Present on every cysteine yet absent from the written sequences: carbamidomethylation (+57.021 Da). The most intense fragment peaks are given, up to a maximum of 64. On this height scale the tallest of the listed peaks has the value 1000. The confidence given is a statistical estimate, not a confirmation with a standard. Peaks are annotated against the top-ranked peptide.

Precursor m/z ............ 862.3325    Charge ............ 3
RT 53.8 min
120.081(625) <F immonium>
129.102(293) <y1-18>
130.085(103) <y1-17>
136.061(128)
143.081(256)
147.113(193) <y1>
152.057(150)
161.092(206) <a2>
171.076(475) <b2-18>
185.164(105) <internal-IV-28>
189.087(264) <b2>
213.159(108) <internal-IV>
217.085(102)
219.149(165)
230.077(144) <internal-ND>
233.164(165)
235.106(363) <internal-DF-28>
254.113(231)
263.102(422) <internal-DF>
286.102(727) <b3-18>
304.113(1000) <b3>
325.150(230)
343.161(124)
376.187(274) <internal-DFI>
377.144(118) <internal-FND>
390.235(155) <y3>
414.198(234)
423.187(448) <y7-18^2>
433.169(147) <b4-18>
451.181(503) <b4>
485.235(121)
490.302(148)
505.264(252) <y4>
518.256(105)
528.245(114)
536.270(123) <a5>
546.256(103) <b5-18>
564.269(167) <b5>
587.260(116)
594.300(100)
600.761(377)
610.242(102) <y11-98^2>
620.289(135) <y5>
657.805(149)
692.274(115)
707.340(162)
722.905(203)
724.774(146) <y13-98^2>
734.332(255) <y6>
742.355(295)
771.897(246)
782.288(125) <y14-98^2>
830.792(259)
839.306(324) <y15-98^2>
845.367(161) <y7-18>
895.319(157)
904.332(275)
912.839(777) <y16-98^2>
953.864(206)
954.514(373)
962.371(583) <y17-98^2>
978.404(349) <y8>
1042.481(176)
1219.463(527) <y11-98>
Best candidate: STDFIVFNDNDGS(ph)DDENDDKDK
Probability: 99%
Alternatives: none in contention
Calculated monoisotopic mass: 2583.9762 Da
Precursor mass error: -0.2 ppm
Explained intensity: 66%
Bonds covered: 10 of 21
Taxon: Homo sapiens
Specificity: one end was not made by the enzyme

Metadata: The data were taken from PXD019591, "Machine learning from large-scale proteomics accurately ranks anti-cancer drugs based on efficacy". The origin of the sample is Homo sapiens. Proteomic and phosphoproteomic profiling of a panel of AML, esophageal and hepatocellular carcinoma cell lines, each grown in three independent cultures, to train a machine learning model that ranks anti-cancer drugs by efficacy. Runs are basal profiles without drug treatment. The digestion used trypsin. The instrument in this experiment was Q Exactive Plus.